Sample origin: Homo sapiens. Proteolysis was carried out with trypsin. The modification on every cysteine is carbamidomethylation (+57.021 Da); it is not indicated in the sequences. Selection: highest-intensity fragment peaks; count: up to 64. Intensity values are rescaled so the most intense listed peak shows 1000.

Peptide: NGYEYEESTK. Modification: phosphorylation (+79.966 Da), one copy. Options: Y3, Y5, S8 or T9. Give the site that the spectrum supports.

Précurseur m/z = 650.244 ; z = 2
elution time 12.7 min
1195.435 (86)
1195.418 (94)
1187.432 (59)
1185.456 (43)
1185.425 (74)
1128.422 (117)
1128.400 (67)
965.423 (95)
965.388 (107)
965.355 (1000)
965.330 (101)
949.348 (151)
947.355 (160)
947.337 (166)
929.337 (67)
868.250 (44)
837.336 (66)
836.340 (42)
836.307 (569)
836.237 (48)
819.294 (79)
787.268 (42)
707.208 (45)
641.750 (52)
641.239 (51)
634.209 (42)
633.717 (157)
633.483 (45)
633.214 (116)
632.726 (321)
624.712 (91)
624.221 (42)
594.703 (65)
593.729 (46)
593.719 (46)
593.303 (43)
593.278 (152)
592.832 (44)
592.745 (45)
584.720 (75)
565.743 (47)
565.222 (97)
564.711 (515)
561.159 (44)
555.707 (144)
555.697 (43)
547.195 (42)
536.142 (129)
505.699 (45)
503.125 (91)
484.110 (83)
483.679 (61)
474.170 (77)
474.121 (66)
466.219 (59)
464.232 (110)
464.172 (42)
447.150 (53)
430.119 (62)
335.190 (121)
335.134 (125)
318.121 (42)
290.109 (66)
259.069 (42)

The position is Y5, as in NGYEY[+79.9663]EESTK. b3 at 335.134, y6 at 836.307 and y7 at 965.355 can be explained by Y5 but not by Y3. Localization to Y5 is in line with y3 at 335.190, y4 at 464.232 and y5 at 593.278; localization to S8 is not. The assignment to Y5 agrees with y3 at 335.190, y4 at 464.232 and y5 at 593.278, while the assignment to T9 does not.

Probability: 0.99
Assigned peaks:
| m/z | ion |
|---|---|
| 335.190 | y3 |
| 464.232 | y4 |
| 593.278 | y5 |
| 836.307 | y6 |
| 965.355 | y7 |
| 1128.422 | y8 |
| 564.711 | y8^2 |
| 1185.425 | y9 |
| 335.134 | b3 |
| 464.172 | b4 |
| 707.208 | b5 |
| 836.237 | b6 |
| 819.294 | y6-NH3 |
| 947.337 | y7-H2O |
| 474.170 | y7-H2O^2 |
| 555.707 | y8-H2O^2 |
| 447.150 | b4-NH3 |
| 641.239 | parent-H2O^2 |
| 536.142 | int. YEY[+79.9663] |